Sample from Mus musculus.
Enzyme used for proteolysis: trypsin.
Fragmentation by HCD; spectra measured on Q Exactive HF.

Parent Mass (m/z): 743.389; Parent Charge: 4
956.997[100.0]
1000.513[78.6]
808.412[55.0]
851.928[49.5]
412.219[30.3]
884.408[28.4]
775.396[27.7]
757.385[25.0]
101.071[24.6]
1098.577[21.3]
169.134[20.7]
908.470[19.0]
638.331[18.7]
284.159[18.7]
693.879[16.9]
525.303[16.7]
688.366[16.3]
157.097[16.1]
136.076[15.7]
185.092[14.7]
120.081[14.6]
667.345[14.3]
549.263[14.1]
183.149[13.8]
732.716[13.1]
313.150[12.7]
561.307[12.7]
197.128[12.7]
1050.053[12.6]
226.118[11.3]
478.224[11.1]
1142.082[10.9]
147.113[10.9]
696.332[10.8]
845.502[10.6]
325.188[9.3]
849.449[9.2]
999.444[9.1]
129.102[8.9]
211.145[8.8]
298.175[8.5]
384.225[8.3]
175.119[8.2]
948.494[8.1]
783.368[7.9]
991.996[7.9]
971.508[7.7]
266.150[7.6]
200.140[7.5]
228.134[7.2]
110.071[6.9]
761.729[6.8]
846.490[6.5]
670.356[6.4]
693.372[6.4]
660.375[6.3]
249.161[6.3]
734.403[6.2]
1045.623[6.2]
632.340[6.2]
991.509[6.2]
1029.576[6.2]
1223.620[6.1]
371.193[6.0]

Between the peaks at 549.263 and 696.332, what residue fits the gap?
That is a gap of 147.069, so it matches phenylalanine (F) (residue mass 147.068).

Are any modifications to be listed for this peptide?
Nope.

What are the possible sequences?
SPQVLYSPVSPLSPHRLLDTSFASSER - 99%

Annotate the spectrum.
175.12 is y1+; 478.22 is y4+; 549.26 is y5+; 696.33 is y6+; 783.37 is y7+; 884.41 is y8+; 999.44 is y9+; 808.41 is y14++; 851.93 is y15++; 908.47 is y16++; 957.00 is y17++; 638.33 is y17+++; 1000.51 is y18++; 667.35 is y18+++; 1050.05 is y19++; 1098.58 is y20++; 732.72 is y20+++; 1142.08 is y21++; 761.73 is y21+++; 1223.62 is y22++; 185.09 is b2+; 313.15 is b3+; 412.22 is b4+; 525.30 is b5+; 688.37 is b6+; 775.40 is b7+; 991.51 is y18-H2O++; 992.00 is y18-NH3++; 670.36 is b6-H2O+; 757.39 is b7-H2O+; 157.10 is a2+; 384.23 is a4+; 660.38 is a6+; 169.13 is int(PV-CO); 183.15 is int(PL-CO); 197.13 is int(PV); 200.14 is int(QV-CO); 211.15 is int(PL); 226.12 is int(PQ); 228.13 is int(QV); 266.15 is int(SPV-H2O); 284.16 is int(SPV); 298.18 is int(SPL); 325.19 is int(PQV); 371.19 is int(SPVS); 101.07 is imm(Q); 110.07 is imm(H); 120.08 is imm(F); 136.08 is imm(Y)

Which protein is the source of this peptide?
Protein bassoon (Bsn, O88737), residues 2799 to 2825.

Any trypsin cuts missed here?
Yes, 1; the enzyme did not cut after R16.

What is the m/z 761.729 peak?
For m/z 761.729, the assignment is y21+++: the last 21 residues (SPVSPLSPHRLLDTSFASSER), charge 3+.

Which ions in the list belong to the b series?
b2, b3, b4, b5, b6 and b7.